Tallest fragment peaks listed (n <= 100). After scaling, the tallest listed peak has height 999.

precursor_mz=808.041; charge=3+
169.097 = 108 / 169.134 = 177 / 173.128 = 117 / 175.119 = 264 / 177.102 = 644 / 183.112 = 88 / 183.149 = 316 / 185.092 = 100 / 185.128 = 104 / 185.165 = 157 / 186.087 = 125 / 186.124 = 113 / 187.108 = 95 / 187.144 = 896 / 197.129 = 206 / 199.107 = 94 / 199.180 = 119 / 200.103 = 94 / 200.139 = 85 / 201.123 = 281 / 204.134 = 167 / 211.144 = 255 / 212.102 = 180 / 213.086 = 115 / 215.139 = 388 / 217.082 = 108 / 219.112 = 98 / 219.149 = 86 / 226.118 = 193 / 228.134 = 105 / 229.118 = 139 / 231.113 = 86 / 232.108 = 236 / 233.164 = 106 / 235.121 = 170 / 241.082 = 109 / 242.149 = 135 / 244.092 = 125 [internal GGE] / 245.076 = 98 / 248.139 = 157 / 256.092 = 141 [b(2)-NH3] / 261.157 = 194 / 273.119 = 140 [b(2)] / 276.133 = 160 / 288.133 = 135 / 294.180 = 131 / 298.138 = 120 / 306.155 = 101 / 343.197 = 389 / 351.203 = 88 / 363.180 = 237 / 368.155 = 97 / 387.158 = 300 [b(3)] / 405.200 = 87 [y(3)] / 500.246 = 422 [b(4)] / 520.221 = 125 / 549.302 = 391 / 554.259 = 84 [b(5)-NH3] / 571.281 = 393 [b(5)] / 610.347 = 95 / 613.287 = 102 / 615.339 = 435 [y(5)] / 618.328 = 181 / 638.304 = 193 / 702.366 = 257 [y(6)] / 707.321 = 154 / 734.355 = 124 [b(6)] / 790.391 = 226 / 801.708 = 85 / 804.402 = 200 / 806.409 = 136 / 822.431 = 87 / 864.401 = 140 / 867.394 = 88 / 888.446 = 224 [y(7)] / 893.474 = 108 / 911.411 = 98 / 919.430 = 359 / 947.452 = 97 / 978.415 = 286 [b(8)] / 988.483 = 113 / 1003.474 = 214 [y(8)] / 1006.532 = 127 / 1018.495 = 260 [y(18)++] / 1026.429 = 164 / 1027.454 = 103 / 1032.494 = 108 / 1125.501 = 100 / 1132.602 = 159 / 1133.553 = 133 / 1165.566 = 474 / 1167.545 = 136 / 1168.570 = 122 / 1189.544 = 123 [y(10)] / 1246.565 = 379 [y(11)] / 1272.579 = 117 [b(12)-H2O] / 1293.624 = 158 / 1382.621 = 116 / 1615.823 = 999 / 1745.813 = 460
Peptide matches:
1. (+57.02)-TNNIAYEDVVGGEDWSPIEEK [moderate]

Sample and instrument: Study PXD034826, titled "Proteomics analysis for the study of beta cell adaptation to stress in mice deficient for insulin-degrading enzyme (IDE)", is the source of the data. Sampled organism(s): Mus musculus. The sample: strain: NOD; material: pancreatic islets. Digestion enzyme: trypsin. The peptides were measured on timsTOF. The software merged each recognised isotope cluster into one peak at charge 1.